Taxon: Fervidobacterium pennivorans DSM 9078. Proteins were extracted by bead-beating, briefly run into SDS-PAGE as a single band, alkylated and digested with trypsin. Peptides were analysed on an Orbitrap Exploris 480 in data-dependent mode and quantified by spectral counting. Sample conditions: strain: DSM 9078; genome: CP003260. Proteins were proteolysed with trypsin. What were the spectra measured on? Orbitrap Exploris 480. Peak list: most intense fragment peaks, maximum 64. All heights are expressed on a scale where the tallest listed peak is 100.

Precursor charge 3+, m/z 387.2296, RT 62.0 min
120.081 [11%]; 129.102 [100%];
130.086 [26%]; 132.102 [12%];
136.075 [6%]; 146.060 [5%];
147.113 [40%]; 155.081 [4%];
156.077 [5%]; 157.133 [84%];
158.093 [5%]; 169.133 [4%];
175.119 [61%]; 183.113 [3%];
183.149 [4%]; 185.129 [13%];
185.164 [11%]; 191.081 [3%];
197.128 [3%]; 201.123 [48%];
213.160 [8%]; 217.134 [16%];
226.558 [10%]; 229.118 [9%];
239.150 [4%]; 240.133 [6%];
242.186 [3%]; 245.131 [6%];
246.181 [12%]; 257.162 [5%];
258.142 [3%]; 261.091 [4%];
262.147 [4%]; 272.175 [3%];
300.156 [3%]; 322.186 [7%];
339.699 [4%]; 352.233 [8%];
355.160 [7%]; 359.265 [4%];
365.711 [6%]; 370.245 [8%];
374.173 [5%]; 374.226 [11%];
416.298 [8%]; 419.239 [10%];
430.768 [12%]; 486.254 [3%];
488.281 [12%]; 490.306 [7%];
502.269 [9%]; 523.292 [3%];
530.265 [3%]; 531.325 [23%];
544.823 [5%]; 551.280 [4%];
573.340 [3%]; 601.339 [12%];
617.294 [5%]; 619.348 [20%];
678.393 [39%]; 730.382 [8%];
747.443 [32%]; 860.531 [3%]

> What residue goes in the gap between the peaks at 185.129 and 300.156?
A difference of 115.027 is observed; it matches aspartate (D), residue mass 115.027.

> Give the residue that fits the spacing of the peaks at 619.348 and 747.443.
The residue matching the gap of 128.095 is lysine (K), residue mass 128.095.

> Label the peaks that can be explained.
y1 +K: 147.113
y2 +V: 246.181
y3 +L: 359.265
y4 +M: 490.306
y5 +E: 619.348
y6 +K: 747.443
y6++: 374.226
y7 +I: 860.531
y7++: 430.768
y8++ +D: 488.281
y9++ +L: 544.823
b2 +AL: 185.129
b3 +D: 300.156
y1-H2O: 129.102
y1-NH3: 130.086
y5-H2O: 601.339
y6-NH3++: 365.711
a2: 157.133
internal-EML: 374.173
internal-DIKE: 486.254
internal-IKEM: 502.269

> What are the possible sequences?
* ALDIKEMLVK 99%

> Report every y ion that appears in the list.
y1, y2, y3, y4, y5, y6, y7, y8 and y9.

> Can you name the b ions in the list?
b2 and b3.

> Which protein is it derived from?
ATPase (Ferpe_0159, H9U9W9), residues 243 to 252.